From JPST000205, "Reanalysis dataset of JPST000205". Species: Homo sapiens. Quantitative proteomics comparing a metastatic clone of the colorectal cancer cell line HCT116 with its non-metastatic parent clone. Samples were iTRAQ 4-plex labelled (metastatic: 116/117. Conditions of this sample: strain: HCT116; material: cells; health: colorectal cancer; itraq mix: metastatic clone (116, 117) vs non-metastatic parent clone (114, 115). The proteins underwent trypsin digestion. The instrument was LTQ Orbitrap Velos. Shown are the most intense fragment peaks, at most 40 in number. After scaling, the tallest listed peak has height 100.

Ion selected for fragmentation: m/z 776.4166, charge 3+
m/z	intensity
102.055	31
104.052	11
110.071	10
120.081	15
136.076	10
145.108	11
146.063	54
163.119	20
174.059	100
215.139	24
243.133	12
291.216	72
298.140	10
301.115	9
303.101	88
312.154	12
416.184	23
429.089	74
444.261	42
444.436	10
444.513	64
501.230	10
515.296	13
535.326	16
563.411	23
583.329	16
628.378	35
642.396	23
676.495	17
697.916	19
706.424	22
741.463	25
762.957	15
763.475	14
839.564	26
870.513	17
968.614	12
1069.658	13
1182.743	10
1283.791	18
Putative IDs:
- (+42.01)-MELSDANLQTLTEYLK(+144.10)K(+144.10): 0.99
Formula: C97[13C]6H171N23[15N]2O33S | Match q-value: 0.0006 | Protein: Exportin-2 (CSE1L, P55060) | Location: 1-17 | Taxon: Homo sapiens | Precursor neutral mass: 2326.228 Da
Fragment ions:
E immonium	102.055
M immonium	104.052
Y immonium	136.076
whole tag	145.108
a1	146.063
b1	174.059
int(TL)	215.139
int(EL)	243.133
y1	291.216
int(DAN)	301.115
b2	303.101
b3	416.184
y6++	535.326
y2	563.411
y8++	642.396
y3	676.495
y9-NH3++	697.916
y9++	706.424
y10++	762.957
y4	839.564
y5	968.614
y6	1069.658
y7	1182.743
y8	1283.791